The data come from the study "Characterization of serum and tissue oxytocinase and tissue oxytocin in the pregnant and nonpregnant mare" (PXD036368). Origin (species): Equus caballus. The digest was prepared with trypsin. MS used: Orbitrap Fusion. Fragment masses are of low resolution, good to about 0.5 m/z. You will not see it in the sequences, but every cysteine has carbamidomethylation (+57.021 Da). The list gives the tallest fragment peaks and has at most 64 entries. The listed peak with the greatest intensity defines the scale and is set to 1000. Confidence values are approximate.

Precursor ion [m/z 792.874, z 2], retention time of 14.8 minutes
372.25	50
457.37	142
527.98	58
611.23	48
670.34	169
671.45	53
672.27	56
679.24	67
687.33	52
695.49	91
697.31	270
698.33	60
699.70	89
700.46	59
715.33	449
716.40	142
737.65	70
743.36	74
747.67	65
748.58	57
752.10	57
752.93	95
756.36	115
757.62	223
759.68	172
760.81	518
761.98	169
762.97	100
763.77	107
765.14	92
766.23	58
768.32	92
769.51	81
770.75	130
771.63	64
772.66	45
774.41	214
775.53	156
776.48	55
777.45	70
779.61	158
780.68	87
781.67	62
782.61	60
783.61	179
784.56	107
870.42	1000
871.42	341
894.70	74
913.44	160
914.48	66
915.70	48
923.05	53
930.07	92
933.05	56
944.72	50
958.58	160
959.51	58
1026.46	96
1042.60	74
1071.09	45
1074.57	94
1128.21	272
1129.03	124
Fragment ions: 687.33 = a8; 697.31 = b8-H2O; 698.33 = b8-H2O isotope; 715.33 = b8; 716.40 = b8 isotope; 756.36 = y7-NH3; 870.42 = y8; 871.42 = y8 isotope; 1026.46 = y10
Candidates, best first:
- GEVGSEGVPPAAEEEK (prob. 60%)
Measured neutral mass: 1583.733 Da